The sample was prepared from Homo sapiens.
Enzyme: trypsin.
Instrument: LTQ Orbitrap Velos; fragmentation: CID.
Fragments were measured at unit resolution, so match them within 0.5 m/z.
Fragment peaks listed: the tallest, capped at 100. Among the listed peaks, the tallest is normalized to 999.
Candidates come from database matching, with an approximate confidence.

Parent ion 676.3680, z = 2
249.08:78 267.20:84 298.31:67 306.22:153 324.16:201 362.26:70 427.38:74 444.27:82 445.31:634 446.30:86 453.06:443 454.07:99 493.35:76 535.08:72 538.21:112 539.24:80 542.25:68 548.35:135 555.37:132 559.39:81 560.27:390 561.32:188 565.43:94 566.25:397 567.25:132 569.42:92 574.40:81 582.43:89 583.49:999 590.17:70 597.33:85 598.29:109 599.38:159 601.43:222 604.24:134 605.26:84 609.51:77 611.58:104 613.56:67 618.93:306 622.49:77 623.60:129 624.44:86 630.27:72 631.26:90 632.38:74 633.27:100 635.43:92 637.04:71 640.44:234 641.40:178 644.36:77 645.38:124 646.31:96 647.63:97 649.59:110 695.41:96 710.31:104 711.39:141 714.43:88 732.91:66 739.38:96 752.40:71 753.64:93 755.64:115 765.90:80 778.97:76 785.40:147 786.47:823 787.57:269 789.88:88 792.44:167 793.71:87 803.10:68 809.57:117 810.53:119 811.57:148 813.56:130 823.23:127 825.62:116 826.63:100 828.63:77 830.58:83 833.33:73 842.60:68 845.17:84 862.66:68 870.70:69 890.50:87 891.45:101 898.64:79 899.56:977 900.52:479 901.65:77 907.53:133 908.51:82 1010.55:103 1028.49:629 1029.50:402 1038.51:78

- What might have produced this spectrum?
  DAHELILDFIR[Label:13C(6)15N(4)] (very high, 99%)

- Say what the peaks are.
  298.31 -> y(2); 324.16 -> b(3); 445.31 -> y(3); 446.30 -> y(3) isotope; 453.06 -> b(4); 454.07 -> b(4) isotope; 542.25 -> y(4)-H2O; 560.27 -> y(4); 561.32 -> y(4) isotope; 566.25 -> b(5); 567.25 -> b(5) isotope; 583.49 -> y(9) 2+; 618.93 -> y(10) 2+; 786.47 -> y(6); 787.57 -> y(6) isotope; 792.44 -> b(7); 899.56 -> y(7); 900.52 -> y(7) isotope; 907.53 -> b(8); 908.51 -> b(8) isotope; 1010.55 -> y(8)-H2O; 1028.49 -> y(8); 1029.50 -> y(8) isotope

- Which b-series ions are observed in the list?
  b3, b4, b5, b7 and b8.

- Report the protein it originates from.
  Protein spire homolog 2 (SPIRE2, Q8WWL2), residues 309 to 319.